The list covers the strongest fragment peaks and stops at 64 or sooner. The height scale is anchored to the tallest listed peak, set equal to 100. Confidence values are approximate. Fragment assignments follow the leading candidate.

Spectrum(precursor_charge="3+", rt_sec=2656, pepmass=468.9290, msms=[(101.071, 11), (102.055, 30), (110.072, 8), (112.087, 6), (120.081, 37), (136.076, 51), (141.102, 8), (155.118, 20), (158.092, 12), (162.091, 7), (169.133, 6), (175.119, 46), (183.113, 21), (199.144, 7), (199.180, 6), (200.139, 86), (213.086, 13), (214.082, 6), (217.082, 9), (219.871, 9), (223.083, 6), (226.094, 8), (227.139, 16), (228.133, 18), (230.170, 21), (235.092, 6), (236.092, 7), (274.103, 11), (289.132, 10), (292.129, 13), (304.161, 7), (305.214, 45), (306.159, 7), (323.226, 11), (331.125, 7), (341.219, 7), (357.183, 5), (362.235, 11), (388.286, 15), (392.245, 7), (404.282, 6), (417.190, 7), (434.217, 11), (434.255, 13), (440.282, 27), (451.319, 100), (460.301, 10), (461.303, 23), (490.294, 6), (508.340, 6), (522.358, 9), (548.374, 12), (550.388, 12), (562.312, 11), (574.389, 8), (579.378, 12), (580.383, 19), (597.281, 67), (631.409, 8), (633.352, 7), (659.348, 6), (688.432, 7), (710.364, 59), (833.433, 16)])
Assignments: 175.119: y1+ +R, 659.348: y5+, 434.255: b1+ +(tmtpro)-E, 562.312: b2+ +Q, 633.352: b3+ +A, 158.092: y1-NH3+, 101.071: imm Q, 102.055: imm E, 112.087: imm R-NH3, 305.214: cleaved tag
Rank 1: (tmtpro)-EQALQDQLR, 90%
PTMs: a TMTpro tag on the N-terminus
Formula: C53[13C]7H102N16[15N]2O20
Precursor error: -3.0 ppm
Bonds covered: 5 of 8
Measured neutral mass: 1403.765 Da

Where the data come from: The material is from Arabidopsis thaliana. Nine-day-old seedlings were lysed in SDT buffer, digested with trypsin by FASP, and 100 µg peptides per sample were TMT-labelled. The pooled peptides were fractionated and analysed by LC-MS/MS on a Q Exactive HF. Conditions of this sample: material: seedlings; medium: MS solid medium. Cleavage enzyme: trypsin. The instrument in this experiment was Q Exactive HF; ions were fragmented by HCD.